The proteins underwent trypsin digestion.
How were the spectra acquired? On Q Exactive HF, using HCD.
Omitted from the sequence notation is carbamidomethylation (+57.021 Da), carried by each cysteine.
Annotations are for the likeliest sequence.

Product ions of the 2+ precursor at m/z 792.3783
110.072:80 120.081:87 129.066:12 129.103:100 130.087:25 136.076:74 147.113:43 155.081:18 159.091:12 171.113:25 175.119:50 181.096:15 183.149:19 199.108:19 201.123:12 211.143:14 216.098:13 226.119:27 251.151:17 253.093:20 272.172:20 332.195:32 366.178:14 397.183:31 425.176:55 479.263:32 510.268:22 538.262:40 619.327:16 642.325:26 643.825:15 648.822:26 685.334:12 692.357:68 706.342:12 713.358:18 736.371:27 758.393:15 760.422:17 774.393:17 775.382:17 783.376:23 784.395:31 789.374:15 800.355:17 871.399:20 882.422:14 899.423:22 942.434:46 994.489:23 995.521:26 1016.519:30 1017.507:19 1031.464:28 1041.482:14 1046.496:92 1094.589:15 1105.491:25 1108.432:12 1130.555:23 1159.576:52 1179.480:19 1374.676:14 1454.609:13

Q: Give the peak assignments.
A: y1 = 147.113 | y3 = 332.195 | y4 = 479.263 | y5 = 642.325 | y6 = 713.358 | y7 = 784.395 | y8 = 899.423 | y9 = 1046.496 | y10 = 1159.576 | y11²⁺ = 648.822 | y12²⁺ = 706.342 | b4 = 425.176 | b5 = 538.262 | b6 = 685.334 | b7 = 800.355 | b8 = 871.399 | b9 = 942.434 | b10 = 1105.491 | y1-H2O = 129.103 | y1-NH3 = 130.087 | b2-H2O = 155.081 | a4 = 397.183 | a5 = 510.268 | p-H2O²⁺ = 783.376 | HL internal = 251.151 | DH internal = 253.093 | DHL internal = 366.178 | immonium H = 110.072 | immonium F = 120.081 | immonium Y = 136.076

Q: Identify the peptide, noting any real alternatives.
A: TADHLFDAAYFGQK (secure)

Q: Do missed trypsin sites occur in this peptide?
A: It has none.

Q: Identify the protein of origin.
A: DNA-directed RNA polymerase III subunit RPC1 (POLR3A, O14802), residues 1324 to 1337.

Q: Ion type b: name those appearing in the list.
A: b4, b5, b6, b7, b8, b9 and b10.